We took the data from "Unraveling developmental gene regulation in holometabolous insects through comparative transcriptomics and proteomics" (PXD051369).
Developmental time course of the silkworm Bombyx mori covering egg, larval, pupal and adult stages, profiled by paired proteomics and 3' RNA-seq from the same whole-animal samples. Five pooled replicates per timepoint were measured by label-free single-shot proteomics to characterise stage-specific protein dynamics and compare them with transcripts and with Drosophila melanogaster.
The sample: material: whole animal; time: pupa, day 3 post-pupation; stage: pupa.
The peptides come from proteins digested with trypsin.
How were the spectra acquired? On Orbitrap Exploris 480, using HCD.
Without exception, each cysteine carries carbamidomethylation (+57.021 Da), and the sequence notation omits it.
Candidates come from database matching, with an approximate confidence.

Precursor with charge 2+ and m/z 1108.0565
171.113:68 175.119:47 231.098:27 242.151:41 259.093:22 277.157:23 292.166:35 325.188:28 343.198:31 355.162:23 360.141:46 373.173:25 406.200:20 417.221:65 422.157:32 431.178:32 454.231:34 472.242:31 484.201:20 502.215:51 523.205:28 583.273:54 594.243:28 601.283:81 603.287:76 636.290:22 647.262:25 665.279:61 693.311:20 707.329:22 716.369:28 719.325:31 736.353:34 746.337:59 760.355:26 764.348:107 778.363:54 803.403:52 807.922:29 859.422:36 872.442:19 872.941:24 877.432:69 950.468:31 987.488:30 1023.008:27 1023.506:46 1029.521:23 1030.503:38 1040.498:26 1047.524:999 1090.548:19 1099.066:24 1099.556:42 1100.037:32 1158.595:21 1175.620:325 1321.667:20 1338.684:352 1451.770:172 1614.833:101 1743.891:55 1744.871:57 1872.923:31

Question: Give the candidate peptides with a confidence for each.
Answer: VAATEEYLYKPFSIGENGAR
Confidence: near certain

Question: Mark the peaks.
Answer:
- 1047.524: y10+
- 1338.684: y12+
- 1175.620: y11+
- 1451.770: y13+
- 764.348: b7+
- 1614.833: y14+
- 601.283: b6+
- 603.287: y6+
- 877.432: b8+
- 171.113: b2+
- 417.221: y4+
- 746.337: b7-H2O+
- 583.273: b6-H2O+
- 803.403: y8+
- 175.119: y1+
- 1023.506: y18++ isotope
- 360.141: int. TEE
- 242.151: b3+
- 1030.503: y10-NH3+
- 859.422: b8-H2O+
- 292.166: int. YK
- 454.231: b5-H2O+
- 736.353: a7+
- 431.178: int. ATEE
- 422.157: int. EEY
- 1872.923: y16+
- 950.468: y9+
- 343.198: b4+
- 472.242: b5+
- 987.488: y17++
- 807.922: y14++
- 325.188: b4-H2O+
- 523.205: int. TEEY
- 716.369: y7+
- 1023.008: y18++
- 231.098: int. TE
- 1040.498: b9+
- 373.173: int. AATE
- 872.941: y15++ isotope
- 277.157: int. YL
- 1029.521: y10-H2O+
- 259.093: int. EE
- 1158.595: y11-NH3+
- 406.200: int. EYL
- 1321.667: y12-NH3+
- 872.442: y15++